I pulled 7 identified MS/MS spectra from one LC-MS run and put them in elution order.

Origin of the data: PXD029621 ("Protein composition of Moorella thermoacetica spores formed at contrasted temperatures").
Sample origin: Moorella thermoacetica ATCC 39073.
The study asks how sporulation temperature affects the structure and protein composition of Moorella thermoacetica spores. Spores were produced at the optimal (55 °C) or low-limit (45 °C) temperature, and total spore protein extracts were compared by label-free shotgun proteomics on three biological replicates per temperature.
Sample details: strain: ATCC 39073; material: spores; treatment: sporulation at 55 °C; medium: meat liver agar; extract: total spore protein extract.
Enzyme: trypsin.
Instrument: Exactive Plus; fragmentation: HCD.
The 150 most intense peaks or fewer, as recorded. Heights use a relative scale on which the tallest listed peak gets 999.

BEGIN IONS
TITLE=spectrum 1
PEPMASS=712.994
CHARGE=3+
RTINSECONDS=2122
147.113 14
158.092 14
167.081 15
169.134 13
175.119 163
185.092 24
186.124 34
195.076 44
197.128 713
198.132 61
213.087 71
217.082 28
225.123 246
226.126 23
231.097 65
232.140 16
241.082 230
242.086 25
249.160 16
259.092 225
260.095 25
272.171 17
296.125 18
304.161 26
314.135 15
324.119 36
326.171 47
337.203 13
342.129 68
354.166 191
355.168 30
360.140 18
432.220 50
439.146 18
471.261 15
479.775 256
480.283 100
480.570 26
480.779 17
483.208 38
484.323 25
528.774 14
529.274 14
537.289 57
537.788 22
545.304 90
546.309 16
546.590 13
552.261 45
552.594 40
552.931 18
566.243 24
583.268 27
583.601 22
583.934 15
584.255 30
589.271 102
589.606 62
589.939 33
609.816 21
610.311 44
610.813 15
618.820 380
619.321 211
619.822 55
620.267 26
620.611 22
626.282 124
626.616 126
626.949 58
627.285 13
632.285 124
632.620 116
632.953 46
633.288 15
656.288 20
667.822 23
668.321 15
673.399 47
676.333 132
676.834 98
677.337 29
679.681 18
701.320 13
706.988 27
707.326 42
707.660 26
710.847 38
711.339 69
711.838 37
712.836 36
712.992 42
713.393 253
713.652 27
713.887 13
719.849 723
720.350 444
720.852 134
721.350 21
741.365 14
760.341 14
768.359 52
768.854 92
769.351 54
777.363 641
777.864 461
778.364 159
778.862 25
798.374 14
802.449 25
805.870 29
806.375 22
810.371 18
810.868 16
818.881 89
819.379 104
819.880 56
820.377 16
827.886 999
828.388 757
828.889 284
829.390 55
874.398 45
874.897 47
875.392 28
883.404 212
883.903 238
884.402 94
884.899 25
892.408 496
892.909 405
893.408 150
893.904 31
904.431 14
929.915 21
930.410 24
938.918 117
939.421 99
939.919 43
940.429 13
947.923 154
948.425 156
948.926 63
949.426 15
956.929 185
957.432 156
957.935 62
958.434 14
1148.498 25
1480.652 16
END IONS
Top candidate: [Gln->pyro-Glu]-QIEETDSDYDREKLQER
Match confidence: firm, 99%
Mods: cyclisation to pyroglutamate on the N-terminus
Calculated monoisotopic mass: 2135.9607 Da
Matched intensity: 83%
Peak labels: 158.092 y1-NH3; 175.119 y1; 197.128 a2; 198.132 a2 isotope; 213.087 int ET-H2O; 217.082 int TD; 225.123 b2; 226.126 b2 isotope; 231.097 int ET; 241.082 int EE-H2O; 242.086 int EE-H2O isotope; 259.092 int EE; 260.095 int EE isotope; 304.161 y2; 326.171 a3; 337.203 y5++; 342.129 int EET-H2O; 354.166 b3; 355.168 b3 isotope; 360.140 int EET; 432.220 y3; 471.261 y7-NH3++; 479.775 y7++; 483.208 b4; 528.774 y8-NH3++; 529.274 int DREK; 537.289 y8++; 537.788 y8++ isotope; 545.304 y4; 546.309 y4 isotope; 566.243 b5-H2O; 584.255 b5; 609.816 y9-H2O++; 610.311 y9-NH3++; 610.813 y9-NH3++ isotope; 618.820 y9++; 619.321 y9++ isotope; 619.822 y9++ 2nd isotope; 667.822 y10-NH3++; 668.321 y10-NH3++ isotope; 673.399 y5; 676.333 y10++; 676.834 y10++ isotope; 677.337 y10++ 2nd isotope; 706.988 precursor-H2O+++; 707.326 precursor-H2O+++ isotope; 707.660 precursor-H2O+++ 2nd isotope; 710.847 y11-H2O++; 711.339 y11-NH3++; 711.838 y11-NH3++ isotope; 712.992 precursor+++; 719.849 y11++; 720.350 y11++ isotope; 720.852 y11++ 2nd isotope; 721.350 y11++ 3rd isotope; 768.359 y12-H2O++; 768.854 y12-NH3++; 769.351 y12-NH3++ isotope; 777.363 y12++; 777.864 y12++ isotope; 778.364 y12++ 2nd isotope; 778.862 y12++ 3rd isotope; 802.449 y6; 818.881 y13-H2O++; 819.379 y13-NH3++; 819.880 y13-NH3++ isotope; 820.377 y13-NH3++ 2nd isotope; 827.886 y13++; 828.388 y13++ isotope; 828.889 y13++ 2nd isotope; 829.390 y13++ 3rd isotope; 883.404 y14-H2O++; 883.903 y14-H2O++ isotope; 884.402 y14-H2O++ 2nd isotope; 884.899 y14-H2O++ 3rd isotope; 892.408 y14++; 892.909 y14++ isotope; 893.408 y14++ 2nd isotope; 893.904 y14++ 3rd isotope; 947.923 y15-H2O++; 948.425 y15-H2O++ isotope; 948.926 y15-H2O++ 2nd isotope; 949.426 y15-H2O++ 3rd isotope; 956.929 y15++; 957.432 y15++ isotope; 957.935 y15++ 2nd isotope; 958.434 y15++ 3rd isotope

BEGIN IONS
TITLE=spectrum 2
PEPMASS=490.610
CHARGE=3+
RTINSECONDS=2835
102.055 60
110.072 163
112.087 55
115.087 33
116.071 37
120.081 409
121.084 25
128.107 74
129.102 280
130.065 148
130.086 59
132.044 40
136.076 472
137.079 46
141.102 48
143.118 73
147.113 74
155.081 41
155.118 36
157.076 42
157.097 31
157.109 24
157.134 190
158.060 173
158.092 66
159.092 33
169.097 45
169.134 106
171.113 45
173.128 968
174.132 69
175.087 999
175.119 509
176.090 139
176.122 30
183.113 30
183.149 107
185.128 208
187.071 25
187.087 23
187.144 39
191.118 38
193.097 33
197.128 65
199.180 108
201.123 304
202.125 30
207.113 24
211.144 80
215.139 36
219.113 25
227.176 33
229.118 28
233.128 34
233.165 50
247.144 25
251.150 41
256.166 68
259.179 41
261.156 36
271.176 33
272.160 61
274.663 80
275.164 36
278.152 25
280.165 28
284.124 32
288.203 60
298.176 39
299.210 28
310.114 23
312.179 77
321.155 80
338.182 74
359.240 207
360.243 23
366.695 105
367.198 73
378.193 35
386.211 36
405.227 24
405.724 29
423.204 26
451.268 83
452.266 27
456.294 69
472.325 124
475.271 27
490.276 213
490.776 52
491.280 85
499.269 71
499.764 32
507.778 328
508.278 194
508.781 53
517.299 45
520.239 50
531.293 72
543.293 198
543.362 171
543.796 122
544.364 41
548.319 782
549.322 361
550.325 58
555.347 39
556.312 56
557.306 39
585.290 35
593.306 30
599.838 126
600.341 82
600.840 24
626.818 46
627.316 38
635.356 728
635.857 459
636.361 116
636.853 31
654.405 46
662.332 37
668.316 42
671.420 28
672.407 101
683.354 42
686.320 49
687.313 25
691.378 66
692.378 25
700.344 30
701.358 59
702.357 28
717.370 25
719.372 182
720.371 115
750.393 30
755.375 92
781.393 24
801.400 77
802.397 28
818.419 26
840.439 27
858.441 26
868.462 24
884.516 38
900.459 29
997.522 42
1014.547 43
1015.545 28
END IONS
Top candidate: TVALAPVTAEWRR
Match confidence: good, 90%
Mods: none
Calculated monoisotopic mass: 1468.8150 Da
Matched intensity: 35%
Peak labels: 102.055 imm E; 112.087 imm R-NH3; 157.109 y1-H2O; 158.092 y1-NH3; 159.092 imm W; 173.128 a2; 174.132 a2 isotope; 175.119 y1; 176.122 y1 isotope; 183.113 b2-H2O; 201.123 b2; 202.125 b2 isotope; 256.166 int ALA; 272.160 b3; 280.165 int PVT-H2O; 298.176 int PVT; 499.269 y8-NH3++; 507.778 y8++; 508.278 y8++ isotope; 508.781 y8++ 2nd isotope; 517.299 y3; 543.293 y9++; 543.796 y9++ isotope; 599.838 y10++; 600.341 y10++ isotope; 600.840 y10++ 2nd isotope; 635.356 y11++; 635.857 y11++ isotope; 636.361 y11++ 2nd isotope; 801.400 y6-NH3; 802.397 y6-NH3 isotope; 818.419 y6; 997.522 y8-NH3; 1014.547 y8; 1015.545 y8 isotope

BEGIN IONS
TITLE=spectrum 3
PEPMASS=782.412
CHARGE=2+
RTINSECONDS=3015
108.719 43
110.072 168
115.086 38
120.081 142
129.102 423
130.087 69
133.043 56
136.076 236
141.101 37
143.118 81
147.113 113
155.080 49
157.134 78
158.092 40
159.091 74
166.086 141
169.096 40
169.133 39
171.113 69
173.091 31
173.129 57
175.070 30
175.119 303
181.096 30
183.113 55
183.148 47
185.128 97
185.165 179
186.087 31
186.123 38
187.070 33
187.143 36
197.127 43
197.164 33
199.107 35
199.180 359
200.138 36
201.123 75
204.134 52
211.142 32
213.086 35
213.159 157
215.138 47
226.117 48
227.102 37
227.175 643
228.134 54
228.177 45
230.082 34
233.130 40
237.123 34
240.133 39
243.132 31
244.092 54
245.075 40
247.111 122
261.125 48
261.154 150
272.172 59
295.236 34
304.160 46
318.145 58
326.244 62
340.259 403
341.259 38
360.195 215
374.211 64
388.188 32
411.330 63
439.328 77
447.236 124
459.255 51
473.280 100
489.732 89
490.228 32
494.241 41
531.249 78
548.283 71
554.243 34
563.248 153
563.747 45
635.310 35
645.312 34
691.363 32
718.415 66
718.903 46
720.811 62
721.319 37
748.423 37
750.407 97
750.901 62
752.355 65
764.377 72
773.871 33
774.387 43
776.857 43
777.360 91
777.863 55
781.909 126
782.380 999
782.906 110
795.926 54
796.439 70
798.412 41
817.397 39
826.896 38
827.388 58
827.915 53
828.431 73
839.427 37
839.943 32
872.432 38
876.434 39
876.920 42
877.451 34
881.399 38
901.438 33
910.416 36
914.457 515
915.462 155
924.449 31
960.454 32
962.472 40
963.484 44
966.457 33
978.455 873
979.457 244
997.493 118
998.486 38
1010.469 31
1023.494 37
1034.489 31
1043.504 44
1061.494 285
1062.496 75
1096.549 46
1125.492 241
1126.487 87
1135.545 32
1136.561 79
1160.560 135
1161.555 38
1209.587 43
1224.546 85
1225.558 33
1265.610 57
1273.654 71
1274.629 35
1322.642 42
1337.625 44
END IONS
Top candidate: LILVM[Oxidation]PETM[Oxidation]SIER
Match confidence: firm, 99%
Mods: oxidation on M5 and oxidation on M9
Calculated monoisotopic mass: 1562.8048 Da
Matched intensity: 42%
Peak labels: 158.092 y1-NH3; 175.119 y1; 199.180 a2; 227.175 b2; 228.177 b2 isotope; 304.160 y2; 326.244 int ILV; 340.259 b3; 341.259 b3 isotope; 360.195 int LVM[Oxidation]; 411.330 a4; 439.328 b4; 473.280 int ILVM[Oxidation]; 489.732 y8++; 490.228 y8++ isotope; 531.249 y9-CH4SO++; 554.243 y9-H2O++; 563.248 y9++; 563.747 y9++ isotope; 750.407 precursor-CH4SO++; 752.355 y6; 881.399 y7; 914.457 y8-CH4SO; 915.462 y8-CH4SO isotope; 960.454 y8-H2O; 978.455 y8; 979.457 y8 isotope; 1061.494 y9-CH4SO; 1062.496 y9-CH4SO isotope; 1125.492 y9; 1126.487 y9 isotope; 1160.560 y10-CH4SO; 1161.555 y10-CH4SO isotope; 1224.546 y10; 1225.558 y10 isotope

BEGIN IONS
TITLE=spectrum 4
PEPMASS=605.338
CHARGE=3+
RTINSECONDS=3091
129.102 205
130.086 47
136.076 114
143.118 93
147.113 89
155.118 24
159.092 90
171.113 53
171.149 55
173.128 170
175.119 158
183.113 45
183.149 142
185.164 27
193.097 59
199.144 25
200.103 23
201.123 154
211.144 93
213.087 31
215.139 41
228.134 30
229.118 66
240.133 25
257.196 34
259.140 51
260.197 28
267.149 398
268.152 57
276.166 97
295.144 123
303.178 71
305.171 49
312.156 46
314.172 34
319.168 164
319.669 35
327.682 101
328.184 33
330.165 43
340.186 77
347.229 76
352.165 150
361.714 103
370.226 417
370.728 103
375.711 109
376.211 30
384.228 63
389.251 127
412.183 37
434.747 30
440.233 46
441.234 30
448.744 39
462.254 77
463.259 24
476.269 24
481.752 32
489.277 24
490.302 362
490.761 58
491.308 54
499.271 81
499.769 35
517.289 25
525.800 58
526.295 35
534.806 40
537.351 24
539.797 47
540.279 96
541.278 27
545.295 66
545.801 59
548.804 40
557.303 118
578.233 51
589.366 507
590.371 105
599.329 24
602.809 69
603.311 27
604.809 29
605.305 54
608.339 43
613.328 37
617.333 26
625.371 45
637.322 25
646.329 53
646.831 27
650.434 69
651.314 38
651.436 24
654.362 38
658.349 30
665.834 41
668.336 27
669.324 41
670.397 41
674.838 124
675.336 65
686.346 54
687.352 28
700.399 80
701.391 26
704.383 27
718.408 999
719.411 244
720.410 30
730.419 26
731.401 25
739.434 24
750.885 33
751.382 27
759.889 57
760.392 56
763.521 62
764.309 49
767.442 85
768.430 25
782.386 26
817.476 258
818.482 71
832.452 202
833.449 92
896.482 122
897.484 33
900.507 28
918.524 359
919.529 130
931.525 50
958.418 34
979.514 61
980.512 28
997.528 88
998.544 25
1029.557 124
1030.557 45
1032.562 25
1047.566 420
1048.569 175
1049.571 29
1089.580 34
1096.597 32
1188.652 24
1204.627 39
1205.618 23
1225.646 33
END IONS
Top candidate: KKEGNPLETVEVTLTR
Match confidence: firm, 99%
Mods: none
Calculated monoisotopic mass: 1812.9945 Da
Matched intensity: 59%
Peak labels: 129.102 b2++; 173.128 int TV-CO; 175.119 y1; 183.113 int TV-H2O; 183.149 int PL-CO; 201.123 int TV; 211.144 int PL; 215.139 int TL; 229.118 int VE; 257.196 b2; 259.140 y2-NH3; 276.166 y2; 312.156 int ETV-H2O; 319.168 b6-NH3++; 319.669 b6-NH3++ isotope; 327.682 b6++; 328.184 int VEV; 330.165 int ETV; 340.186 int PLE; 375.711 b7-NH3++; 376.211 b7-NH3++ isotope; 384.228 b7++; 389.251 y3; 440.233 b8-NH3++; 441.234 int PLET; 448.744 b8++; 490.302 y4; 491.308 y4 isotope; 499.271 b9++; 499.769 b9++ isotope; 539.797 b10-H2O++; 540.279 b5-NH3; 541.278 b5-NH3 isotope; 548.804 b10++; 557.303 b5; 589.366 y5; 590.371 y5 isotope; 599.329 precursor-H2O+++; 613.328 b11++; 654.362 b6; 700.399 y6-H2O; 704.383 b13-H2O++; 718.408 y6; 719.411 y6 isotope; 720.410 y6 2nd isotope; 767.442 b7; 817.476 y7; 818.482 y7 isotope; 896.482 b8; 897.484 b8 isotope; 900.507 y8-H2O; 918.524 y8; 919.529 y8 isotope; 979.514 b9-H2O; 980.512 b9-H2O isotope; 997.528 b9; 1029.557 y9-H2O; 1030.557 y9-H2O isotope; 1047.566 y9; 1048.569 y9 isotope; 1049.571 y9 2nd isotope; 1096.597 b10; 1225.646 b11

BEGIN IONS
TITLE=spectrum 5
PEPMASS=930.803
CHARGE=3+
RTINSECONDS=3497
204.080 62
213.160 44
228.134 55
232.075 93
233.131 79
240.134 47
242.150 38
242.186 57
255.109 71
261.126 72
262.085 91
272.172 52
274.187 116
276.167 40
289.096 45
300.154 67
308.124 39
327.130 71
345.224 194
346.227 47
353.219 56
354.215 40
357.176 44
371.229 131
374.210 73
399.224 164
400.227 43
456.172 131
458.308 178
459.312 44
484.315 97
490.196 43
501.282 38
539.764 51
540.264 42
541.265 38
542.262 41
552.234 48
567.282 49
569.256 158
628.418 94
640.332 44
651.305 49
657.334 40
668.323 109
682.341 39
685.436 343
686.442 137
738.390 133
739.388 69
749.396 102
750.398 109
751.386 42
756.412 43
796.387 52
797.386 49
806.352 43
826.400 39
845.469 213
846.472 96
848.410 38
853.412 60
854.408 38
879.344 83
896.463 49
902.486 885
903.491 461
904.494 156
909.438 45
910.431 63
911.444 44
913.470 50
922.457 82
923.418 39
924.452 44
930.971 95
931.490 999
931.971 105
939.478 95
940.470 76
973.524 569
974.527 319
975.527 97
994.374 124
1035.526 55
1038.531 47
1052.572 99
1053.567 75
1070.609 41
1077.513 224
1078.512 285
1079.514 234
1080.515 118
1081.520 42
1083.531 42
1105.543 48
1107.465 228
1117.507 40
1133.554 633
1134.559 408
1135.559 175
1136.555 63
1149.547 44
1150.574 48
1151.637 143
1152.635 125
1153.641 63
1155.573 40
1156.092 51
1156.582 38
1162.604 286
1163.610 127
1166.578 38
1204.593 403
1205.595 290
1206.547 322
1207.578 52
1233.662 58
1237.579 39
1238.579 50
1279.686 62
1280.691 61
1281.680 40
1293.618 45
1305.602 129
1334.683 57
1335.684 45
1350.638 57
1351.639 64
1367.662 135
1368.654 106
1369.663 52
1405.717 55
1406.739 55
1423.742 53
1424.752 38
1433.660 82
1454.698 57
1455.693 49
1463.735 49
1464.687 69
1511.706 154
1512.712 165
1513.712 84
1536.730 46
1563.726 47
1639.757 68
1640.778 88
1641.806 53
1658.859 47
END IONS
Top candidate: IKELPDNELVQGSYAC[Carbamidomethyl]AGC[Carbamidomethyl]GGILAVR
Match confidence: firm, 99%
Mods: carbamidomethylation on C16 and carbamidomethylation on C19
Calculated monoisotopic mass: 2789.3840 Da
Matched intensity: 55%
Protein match: Pyruvate ferredoxin oxidoreductase, beta subunit (Moth_1921, Q2RH68)
Species: Moorella thermoacetica
Peak labels: 204.080 int AC[Carbamidomethyl]-CO; 213.160 int LV; 228.134 int VQ; 232.075 int AC[Carbamidomethyl]; 242.186 b2; 274.187 y2; 289.096 int C[Carbamidomethyl]AG; 308.124 int GSY; 327.130 int PDN; 345.224 y3; 346.227 y3 isotope; 353.219 b3-H2O; 357.176 int NEL; 371.229 b3; 456.172 int PDNE; 458.308 y4; 459.312 y4 isotope; 484.315 b4; 567.282 y11++; 569.256 int PDNEL; 628.418 y6; 668.323 int PDNELV; 685.436 y7; 686.442 y7 isotope; 845.469 y8; 846.472 y8 isotope; 902.486 y9; 903.491 y9 isotope; 904.494 y9 2nd isotope; 909.438 b16++; 922.457 b8-NH3; 939.478 b8; 973.524 y10; 974.527 y10 isotope; 975.527 y10 2nd isotope; 1035.526 b9-NH3; 1052.572 b9; 1053.567 b9 isotope; 1133.554 y11; 1134.559 y11 isotope; 1135.559 y11 2nd isotope; 1136.555 y11 3rd isotope; 1151.637 b10; 1152.635 b10 isotope; 1153.641 b10 2nd isotope; 1204.593 y12; 1205.595 y12 isotope; 1279.686 b11; 1280.691 b11 isotope; 1350.638 y13-NH3; 1351.639 y13-NH3 isotope; 1367.662 y13; 1368.654 y13 isotope; 1369.663 y13 2nd isotope; 1423.742 b13; 1424.752 b13 isotope; 1454.698 y14; 1455.693 y14 isotope; 1511.706 y15; 1512.712 y15 isotope; 1513.712 y15 2nd isotope; 1639.757 y16

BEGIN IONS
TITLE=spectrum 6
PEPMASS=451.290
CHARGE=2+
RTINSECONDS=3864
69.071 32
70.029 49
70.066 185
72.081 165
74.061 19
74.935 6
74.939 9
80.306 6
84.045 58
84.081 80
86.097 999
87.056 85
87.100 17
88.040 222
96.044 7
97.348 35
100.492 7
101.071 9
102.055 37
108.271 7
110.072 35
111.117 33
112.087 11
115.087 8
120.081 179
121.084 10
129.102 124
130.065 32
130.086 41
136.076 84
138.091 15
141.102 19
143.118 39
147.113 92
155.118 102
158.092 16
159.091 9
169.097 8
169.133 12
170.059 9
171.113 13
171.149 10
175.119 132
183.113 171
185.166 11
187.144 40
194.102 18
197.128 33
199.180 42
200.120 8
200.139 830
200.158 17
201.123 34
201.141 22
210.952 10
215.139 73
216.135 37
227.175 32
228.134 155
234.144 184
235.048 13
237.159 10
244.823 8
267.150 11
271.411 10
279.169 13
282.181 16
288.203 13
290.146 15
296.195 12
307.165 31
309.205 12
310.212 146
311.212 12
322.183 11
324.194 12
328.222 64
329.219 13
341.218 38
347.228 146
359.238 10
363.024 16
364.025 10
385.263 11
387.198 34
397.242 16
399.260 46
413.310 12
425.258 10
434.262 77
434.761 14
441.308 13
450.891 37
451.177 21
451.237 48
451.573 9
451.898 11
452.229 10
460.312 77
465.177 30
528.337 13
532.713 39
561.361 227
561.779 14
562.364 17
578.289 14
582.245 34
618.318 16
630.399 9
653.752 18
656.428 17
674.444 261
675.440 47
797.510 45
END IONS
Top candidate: NLLTLLSK
Match confidence: firm, 99%
Mods: none
Calculated monoisotopic mass: 900.5644 Da
Matched intensity: 62%
Peak labels: 74.061 imm T; 84.081 imm K-NH3; 86.097 imm L/I; 87.056 a1; 87.100 imm L/I isotope; 129.102 y1-H2O; 130.086 y1-NH3; 147.113 y1; 183.113 int LS-H2O; 187.144 int LT-CO; 197.128 int LT-H2O; 199.180 int LL-CO; 200.139 a2; 201.123 int LS; 201.141 a2 isotope; 215.139 int LT; 216.135 y2-H2O; 227.175 int LL; 228.134 b2; 234.144 y2; 310.212 int LLT-H2O; 324.194 b3-NH3; 328.222 int LLT; 329.219 y3-H2O; 341.218 b3; 347.228 y3; 385.263 y7-H2O++; 441.308 int LLTL; 460.312 y4; 561.361 y5; 562.364 y5 isotope; 656.428 y6-H2O; 674.444 y6

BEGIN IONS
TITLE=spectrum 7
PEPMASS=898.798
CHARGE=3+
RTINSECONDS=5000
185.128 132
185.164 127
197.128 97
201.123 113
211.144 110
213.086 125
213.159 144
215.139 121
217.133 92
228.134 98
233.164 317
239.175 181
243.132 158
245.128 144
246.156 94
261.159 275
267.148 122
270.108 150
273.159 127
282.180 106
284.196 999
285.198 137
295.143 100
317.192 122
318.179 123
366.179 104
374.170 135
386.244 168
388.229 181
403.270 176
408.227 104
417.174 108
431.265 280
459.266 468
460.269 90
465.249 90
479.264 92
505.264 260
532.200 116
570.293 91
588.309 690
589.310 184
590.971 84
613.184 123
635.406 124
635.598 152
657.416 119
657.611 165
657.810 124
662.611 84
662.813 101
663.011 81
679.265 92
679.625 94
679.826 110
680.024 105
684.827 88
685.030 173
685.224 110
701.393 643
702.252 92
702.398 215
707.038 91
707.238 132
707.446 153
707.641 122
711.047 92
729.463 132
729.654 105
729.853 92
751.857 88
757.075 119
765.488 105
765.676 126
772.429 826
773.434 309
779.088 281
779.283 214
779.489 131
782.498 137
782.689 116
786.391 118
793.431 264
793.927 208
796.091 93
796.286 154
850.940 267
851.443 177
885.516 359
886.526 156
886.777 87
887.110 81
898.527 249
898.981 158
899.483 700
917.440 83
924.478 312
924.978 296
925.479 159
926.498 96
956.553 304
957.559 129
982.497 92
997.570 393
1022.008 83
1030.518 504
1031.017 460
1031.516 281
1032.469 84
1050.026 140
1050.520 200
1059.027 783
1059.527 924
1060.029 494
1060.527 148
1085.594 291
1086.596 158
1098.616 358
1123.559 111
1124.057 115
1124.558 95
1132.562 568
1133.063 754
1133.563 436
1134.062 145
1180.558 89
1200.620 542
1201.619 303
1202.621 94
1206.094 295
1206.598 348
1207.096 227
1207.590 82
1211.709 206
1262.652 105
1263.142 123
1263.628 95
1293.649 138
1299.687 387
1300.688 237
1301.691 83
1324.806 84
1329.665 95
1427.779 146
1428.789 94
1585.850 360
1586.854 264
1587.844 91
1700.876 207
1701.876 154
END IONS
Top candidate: AVLFFGPDFDGTKVDEALAIEAAAAR
Match confidence: firm, 99%
Mods: none
Calculated monoisotopic mass: 2693.3701 Da
Matched intensity: 67%
Protein match: UbiE/COQ5 methyltransferase (Moth_1176, Q2RJ99)
Species: Moorella thermoacetica
Peak labels: 185.128 int AL; 185.164 int VL-CO; 213.086 int PD; 213.159 int VL; 215.139 int IE-CO; 233.164 int LF-CO; 243.132 int IE; 246.156 y2; 261.159 int LF; 267.148 int FF-CO; 270.108 int GPD; 284.196 b3; 285.198 b3 isotope; 295.143 int FF; 317.192 y3; 388.229 y4; 403.270 a4; 408.227 int LFF; 417.174 int FGPD; 431.265 b4; 459.266 y5; 460.269 y5 isotope; 465.249 int LFFG; 532.200 int PDFDG; 570.293 y6-H2O; 588.309 y6; 589.310 y6 isotope; 701.393 y7; 702.398 y7 isotope; 772.429 y8; 773.434 y8 isotope; 793.431 y16++; 793.927 y16++ isotope; 850.940 y17++; 851.443 y17++ isotope; 885.516 y9; 886.526 y9 isotope; 924.478 y18++; 924.978 y18++ isotope; 925.479 y18++ 2nd isotope; 956.553 y10; 957.559 y10 isotope; 1030.518 y20++; 1031.017 y20++ isotope; 1031.516 y20++ 2nd isotope; 1050.026 y21-H2O++; 1050.520 y21-NH3++; 1059.027 y21++; 1059.527 y21++ isotope; 1060.029 y21++ 2nd isotope; 1060.527 y21++ 3rd isotope; 1085.594 y11; 1086.596 y11 isotope; 1123.559 y22-H2O++; 1124.057 y22-H2O++ isotope; 1124.558 y22-H2O++ 2nd isotope; 1132.562 y22++; 1133.063 y22++ isotope; 1133.563 y22++ 2nd isotope; 1134.062 y22++ 3rd isotope; 1200.620 y12; 1201.619 y12 isotope; 1202.621 y12 2nd isotope; 1206.094 y23++; 1206.598 y23++ isotope; 1207.096 y23++ 2nd isotope; 1207.590 y23++ 3rd isotope; 1299.687 y13; 1300.688 y13 isotope; 1301.691 y13 2nd isotope; 1427.779 y14; 1428.789 y14 isotope; 1585.850 y16; 1586.854 y16 isotope; 1700.876 y17; 1701.876 y17 isotope